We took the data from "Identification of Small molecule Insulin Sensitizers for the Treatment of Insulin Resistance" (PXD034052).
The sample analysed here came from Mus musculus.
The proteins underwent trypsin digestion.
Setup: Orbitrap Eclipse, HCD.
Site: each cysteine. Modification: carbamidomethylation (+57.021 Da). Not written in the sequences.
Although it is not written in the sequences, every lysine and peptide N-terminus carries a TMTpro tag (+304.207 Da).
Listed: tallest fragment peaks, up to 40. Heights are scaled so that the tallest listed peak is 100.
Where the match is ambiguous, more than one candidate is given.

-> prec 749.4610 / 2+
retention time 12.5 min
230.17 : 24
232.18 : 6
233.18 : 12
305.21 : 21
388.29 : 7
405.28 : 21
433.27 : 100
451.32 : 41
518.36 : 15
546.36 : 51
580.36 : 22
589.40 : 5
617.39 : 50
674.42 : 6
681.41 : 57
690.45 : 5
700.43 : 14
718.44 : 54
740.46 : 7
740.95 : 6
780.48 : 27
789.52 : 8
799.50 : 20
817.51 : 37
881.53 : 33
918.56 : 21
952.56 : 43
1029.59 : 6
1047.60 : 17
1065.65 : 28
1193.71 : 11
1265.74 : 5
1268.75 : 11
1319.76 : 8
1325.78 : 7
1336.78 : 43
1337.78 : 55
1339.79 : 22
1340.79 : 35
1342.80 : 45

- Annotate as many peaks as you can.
  451.32  y1 +K
580.36  y2 +E
681.41  y3 +T
780.48  y4 +V
881.53  y5 +T
952.56  y6 +A
1065.65  y7 +I
433.27  b1 +Q
546.36  b2 +I
617.39  b3 +A
718.44  b4 +T
817.51  b5 +V
918.56  b6 +T
1047.60  b7 +E
700.43  b4-H2O
799.50  b5-H2O
1029.59  b7-H2O
405.28  a1
518.36  a2
589.40  a3
690.45  a4
789.52  a5
740.46  precursor-H2O²⁺
740.95  precursor-NH3²⁺
305.21  whole tag

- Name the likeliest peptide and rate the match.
  QIATVTEK
Match confidence: 0.99

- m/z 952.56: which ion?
  The peak at m/z 952.56 is y6: the last 6 residues (ATVTEK), charge 1+.

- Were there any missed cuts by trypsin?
  Missed cleavages: none.

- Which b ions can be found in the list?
  b1, b2, b3, b4, b5, b6 and b7.